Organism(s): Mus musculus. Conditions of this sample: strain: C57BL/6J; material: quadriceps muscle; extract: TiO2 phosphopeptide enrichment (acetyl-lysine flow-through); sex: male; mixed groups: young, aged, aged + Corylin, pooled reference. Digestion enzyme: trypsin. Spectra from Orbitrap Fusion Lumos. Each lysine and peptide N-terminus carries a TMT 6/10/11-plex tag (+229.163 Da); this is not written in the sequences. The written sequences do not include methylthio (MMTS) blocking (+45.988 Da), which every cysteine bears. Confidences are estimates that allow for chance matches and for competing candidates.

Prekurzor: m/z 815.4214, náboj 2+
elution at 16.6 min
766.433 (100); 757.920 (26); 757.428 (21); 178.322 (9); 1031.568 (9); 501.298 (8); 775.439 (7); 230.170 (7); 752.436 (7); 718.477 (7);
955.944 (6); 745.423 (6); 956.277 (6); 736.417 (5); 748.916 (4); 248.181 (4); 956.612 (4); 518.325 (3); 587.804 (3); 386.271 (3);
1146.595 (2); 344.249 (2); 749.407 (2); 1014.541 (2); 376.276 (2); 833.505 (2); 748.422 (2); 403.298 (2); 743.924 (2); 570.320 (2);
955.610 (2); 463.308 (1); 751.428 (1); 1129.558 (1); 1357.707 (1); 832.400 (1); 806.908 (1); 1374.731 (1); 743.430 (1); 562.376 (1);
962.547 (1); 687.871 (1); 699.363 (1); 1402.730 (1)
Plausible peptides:
  RDS(+79.97)EDRVSK	confident
PTMs: phosphorylation on S3
Calculated monoisotopic mass: 1628.8289 Da
Mass error: -0.4 ppm
Share of listed intensity explained: 52%
Bond coverage: 8 of 8
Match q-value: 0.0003
Organism: Mus musculus
Order taken from the database: none
Ions assigned:
376.276 y1 +K
463.308 y2 +S
562.376 y3 +V
718.477 y4 +R
833.505 y5 +D
962.547 y6 +E
386.271 b1 +R
501.298 b2 +D
1031.568 y7-98
1146.595 y8-98
570.320 b3-98
699.363 b4-98
766.433 precursor-98^2+
806.908 precursor-17^2+
230.170 whole tag